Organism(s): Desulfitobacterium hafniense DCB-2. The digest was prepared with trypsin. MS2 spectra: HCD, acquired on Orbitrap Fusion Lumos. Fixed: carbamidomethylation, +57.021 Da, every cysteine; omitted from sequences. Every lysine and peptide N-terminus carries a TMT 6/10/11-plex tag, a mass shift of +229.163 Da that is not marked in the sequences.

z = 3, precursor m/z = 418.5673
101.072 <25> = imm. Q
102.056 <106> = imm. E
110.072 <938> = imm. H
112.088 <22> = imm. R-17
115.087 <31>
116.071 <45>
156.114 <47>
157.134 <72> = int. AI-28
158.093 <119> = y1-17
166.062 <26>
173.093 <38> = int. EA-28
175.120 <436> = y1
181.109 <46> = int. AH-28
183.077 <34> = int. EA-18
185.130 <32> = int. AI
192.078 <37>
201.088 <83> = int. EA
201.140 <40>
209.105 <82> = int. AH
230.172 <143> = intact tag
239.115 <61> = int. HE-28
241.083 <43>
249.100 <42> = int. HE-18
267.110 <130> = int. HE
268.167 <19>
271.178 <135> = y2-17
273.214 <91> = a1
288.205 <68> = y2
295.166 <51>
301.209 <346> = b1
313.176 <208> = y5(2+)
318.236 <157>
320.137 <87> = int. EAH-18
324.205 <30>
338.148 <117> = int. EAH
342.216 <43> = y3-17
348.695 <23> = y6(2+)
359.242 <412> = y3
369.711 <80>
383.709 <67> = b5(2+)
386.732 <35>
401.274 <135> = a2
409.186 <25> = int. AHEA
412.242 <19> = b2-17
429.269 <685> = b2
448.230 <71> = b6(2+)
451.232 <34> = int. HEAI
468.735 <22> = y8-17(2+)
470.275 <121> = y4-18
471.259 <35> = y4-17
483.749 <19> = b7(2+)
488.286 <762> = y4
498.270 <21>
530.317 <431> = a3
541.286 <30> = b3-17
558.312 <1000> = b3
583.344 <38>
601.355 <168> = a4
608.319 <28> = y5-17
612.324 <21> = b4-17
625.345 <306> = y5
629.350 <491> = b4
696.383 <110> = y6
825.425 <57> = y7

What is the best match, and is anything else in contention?
AQEAHEAIR (prob. 99%)

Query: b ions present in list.
b1, b2, b3, b4, b5, b6 and b7.